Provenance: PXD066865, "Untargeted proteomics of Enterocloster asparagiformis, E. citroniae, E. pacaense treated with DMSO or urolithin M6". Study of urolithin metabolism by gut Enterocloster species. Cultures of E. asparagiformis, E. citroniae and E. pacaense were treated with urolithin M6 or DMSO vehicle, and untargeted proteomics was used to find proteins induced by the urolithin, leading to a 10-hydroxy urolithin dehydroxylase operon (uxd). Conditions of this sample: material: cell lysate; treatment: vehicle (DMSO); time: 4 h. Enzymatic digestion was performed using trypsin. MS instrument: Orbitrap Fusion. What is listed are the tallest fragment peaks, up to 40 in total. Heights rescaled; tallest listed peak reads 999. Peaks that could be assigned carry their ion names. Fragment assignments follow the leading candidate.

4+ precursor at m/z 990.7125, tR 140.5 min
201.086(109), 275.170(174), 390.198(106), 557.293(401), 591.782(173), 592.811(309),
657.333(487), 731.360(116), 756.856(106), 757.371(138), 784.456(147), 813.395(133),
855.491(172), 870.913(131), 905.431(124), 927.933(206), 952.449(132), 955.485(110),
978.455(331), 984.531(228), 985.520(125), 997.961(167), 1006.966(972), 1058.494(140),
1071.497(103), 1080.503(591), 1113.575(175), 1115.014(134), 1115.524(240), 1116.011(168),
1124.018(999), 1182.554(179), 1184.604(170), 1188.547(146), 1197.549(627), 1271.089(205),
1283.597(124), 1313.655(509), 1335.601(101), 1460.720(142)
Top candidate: none found
Neutral mass: 3958.821 Da